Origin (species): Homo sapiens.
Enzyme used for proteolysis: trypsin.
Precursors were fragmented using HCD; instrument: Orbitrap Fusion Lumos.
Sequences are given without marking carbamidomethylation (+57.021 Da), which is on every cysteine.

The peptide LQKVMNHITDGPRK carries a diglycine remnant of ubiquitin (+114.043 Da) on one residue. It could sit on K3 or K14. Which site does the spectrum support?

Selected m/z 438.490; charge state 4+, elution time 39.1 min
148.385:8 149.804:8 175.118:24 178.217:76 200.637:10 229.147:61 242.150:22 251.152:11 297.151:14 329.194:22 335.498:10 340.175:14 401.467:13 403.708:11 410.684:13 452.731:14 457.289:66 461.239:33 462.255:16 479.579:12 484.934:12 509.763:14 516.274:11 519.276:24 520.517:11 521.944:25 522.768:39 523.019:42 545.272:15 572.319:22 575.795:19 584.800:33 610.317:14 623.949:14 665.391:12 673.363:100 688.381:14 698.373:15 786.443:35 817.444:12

The signal assigned to y4++ at 229.147, y4 at 457.289 and y6 at 673.363 is compatible with K3 and not with K14. The modification is located at K3, i.e. LQK[+114.0429]VMNHITDGPRK.

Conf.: firm
Matched peaks:
* 200.637 = y3++
* 457.289 = y4
* 229.147 = y4++
* 572.319 = y5
* 673.363 = y6
* 786.443 = y7
* 462.255 = y8++
* 519.276 = y9++
* 584.800 = y10++
* 242.150 = b2
* 575.795 = y10-H2O++
* 251.152 = int. HI